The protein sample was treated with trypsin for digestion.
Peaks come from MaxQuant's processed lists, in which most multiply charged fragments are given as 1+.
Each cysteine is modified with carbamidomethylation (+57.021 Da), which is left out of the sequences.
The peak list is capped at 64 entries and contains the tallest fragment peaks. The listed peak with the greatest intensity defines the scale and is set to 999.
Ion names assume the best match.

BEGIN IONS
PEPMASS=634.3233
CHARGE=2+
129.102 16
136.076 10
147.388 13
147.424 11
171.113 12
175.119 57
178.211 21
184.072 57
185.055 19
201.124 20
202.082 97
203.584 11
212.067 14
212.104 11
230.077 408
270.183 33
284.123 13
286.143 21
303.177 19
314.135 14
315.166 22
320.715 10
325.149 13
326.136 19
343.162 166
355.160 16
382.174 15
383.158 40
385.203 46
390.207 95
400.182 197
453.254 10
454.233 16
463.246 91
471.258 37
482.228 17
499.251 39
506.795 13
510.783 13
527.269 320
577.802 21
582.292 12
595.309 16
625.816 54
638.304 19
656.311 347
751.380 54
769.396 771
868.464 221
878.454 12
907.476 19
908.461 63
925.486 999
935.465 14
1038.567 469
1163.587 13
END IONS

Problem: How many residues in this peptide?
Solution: The peptide has 11 residues.

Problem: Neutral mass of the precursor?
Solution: Evaluating 2 × (m/z − 1.00728) gives 1266.632 Da.

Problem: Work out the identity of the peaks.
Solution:
* 175.119 = y1+ +R
* 303.177 = y2+ +Q
* 390.207 = y3+ +S
* 527.269 = y4+ +H
* 656.311 = y5+ +E
* 769.396 = y6+ +L
* 385.203 = y6++
* 868.464 = y7+ +V
* 925.486 = y8+ +G
* 463.246 = y8++
* 1038.567 = y9+ +L
* 230.077 = b2+ +ND
* 343.162 = b3+ +L
* 400.182 = b4+ +G
* 499.251 = b5+ +V
* 638.304 = y5-H2O+
* 751.380 = y6-H2O+
* 907.476 = y8-H2O+
* 908.461 = y8-NH3+
* 510.783 = y9-H2O++
* 212.067 = b2-H2O+
* 325.149 = b3-H2O+
* 326.136 = b3-NH3+
* 382.174 = b4-H2O+
* 383.158 = b4-NH3+
* 482.228 = b5-NH3+
* 595.309 = b6-NH3+
* 202.082 = a2+
* 315.166 = a3+
* 471.258 = a5+
* 625.816 = precursor-NH3++
* 171.113 = internal LG
* 270.183 = internal LGV
* 286.143 = internal DLG

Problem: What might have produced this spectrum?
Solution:
#1 NDLGVLEHSQR - very strong, 99%

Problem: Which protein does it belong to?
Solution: SFRICE_003104 (SFRICE_003104, A0A2H1VGH5, Spodoptera frugiperda), residues 498 to 508 (not unique: other genes encoding it, 1).

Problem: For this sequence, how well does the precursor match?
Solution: Computed m/z 634.3231, giving +0.3 ppm error.

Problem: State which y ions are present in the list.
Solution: y1, y2, y3, y4, y5, y6, y7, y8 and y9.